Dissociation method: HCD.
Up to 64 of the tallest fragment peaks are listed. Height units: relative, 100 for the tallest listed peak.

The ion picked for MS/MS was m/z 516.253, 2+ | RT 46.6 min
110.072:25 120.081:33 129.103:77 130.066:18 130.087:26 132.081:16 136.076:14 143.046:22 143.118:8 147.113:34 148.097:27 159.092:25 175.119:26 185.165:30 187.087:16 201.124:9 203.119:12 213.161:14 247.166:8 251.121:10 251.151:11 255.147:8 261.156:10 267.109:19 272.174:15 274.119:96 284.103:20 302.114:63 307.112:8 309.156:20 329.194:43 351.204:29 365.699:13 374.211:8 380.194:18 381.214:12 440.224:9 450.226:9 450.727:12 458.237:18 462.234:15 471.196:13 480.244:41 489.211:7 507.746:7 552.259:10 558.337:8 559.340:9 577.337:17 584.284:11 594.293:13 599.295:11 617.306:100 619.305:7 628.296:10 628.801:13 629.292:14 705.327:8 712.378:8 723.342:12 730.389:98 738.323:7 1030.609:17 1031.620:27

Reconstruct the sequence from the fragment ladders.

Neutral mass 1030.491 Da (precursor m/z 516.253, 2+).

From a start of water plus a proton (19.018), the y ions read from the C-terminal end:
y1 147.113: +128.095 = K
y3 351.204: +204.091 = a gap consistent with F + G
y4 480.244: +129.040 = E
y5 617.306: +137.062 = H
y6 730.389: +113.083 = L/I
How far from the last y ion to MH+? 301.11 = a gap consistent with D + W

The b series is read from the N-terminus and starts from a proton (1.007):
b2 302.114: +301.107 = a gap consistent with D + W
b4 552.259: +250.145 = a gap consistent with H + L/I
b? 738.323: +186.064 = a gap consistent with W, or A + D, or E + G
End of the b ladder to MH+ - H2O: 275.17 = a gap consistent with F + K

From b 738.323, y 351.204 and the neutral mass: 57.02 = G
From b 738.323, y 147.113 and the neutral mass: 147.07 = F

Reading, N- to C-terminus: (301.107 Da)LHEGFK (unresolved stretches are given as masses). Each L may be isoleucine.

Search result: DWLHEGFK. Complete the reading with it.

Gap 301.107 -> DW (301.106)
The peptide's calculated mass is 1030.487 Da.

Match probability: 0.99
Ions assigned: 147.113 = y1, 351.204 = y3, 480.244 = y4, 617.306 = y5, 309.156 = y5++, 730.389 = y6, 365.699 = y6++, 302.114 = b2, 552.259 = b4, 738.323 = b6, 129.103 = y1-H2O, 130.087 = y1-NH3, 462.234 = y4-H2O, 599.295 = y5-H2O, 712.378 = y6-H2O, 450.226 = y7-NH3++, 284.103 = b2-H2O, 274.119 = a2, 251.151 = int LH, 267.109 = int HE, 380.194 = int LHE, 110.072 = imm H, 120.081 = imm F, 159.092 = imm W